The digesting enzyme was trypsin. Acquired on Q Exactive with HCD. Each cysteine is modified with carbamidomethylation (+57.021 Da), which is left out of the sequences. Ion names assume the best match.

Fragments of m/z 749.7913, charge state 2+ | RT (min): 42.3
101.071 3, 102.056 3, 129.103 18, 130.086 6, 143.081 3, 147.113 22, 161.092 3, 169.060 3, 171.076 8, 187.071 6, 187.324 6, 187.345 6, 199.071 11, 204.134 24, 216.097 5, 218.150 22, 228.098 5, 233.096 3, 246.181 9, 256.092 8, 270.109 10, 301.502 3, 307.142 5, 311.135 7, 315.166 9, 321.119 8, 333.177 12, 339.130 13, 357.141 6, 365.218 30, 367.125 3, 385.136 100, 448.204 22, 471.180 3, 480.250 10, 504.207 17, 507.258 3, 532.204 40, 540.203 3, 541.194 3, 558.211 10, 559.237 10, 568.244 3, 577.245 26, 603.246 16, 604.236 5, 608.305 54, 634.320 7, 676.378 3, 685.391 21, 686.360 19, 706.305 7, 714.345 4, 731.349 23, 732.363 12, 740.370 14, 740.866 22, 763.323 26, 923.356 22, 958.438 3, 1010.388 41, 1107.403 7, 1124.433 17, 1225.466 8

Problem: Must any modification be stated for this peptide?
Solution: No modifications to list.

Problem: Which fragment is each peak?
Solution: y1 +K 147.113, y2 +G 204.134, y3 +E 333.177, y4 +D 448.204, y5 +E 577.245, y6 +W 763.323, y7 +C 923.356, y8 +S 1010.388, y9 +N 1124.433, b2 +EG 187.071, y1-H2O 129.103, y1-NH3 130.086, y3-H2O 315.166, y5-H2O 559.237, y9-NH3 1107.403, y10-H2O^2 604.236, b2-H2O 169.060, b3-H2O 256.092, b4-H2O 357.141, b5-H2O 471.180, b6-H2O 558.211, a1 102.056

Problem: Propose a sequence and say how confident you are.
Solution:
1) EGSTNSCWEDEGK	99%

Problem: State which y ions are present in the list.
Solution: y1, y2, y3, y4, y5, y6, y7, y8 and y9.

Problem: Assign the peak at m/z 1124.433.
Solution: The ion observed at m/z 1124.433 is y9. It represents the last 9 residues (NSCWEDEGK), charge 1+.

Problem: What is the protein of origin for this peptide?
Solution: Zinc finger E-box-binding homeobox 1 (ZEB1, P36197, Gallus gallus), residues 76 to 88.

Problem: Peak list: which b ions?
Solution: b2.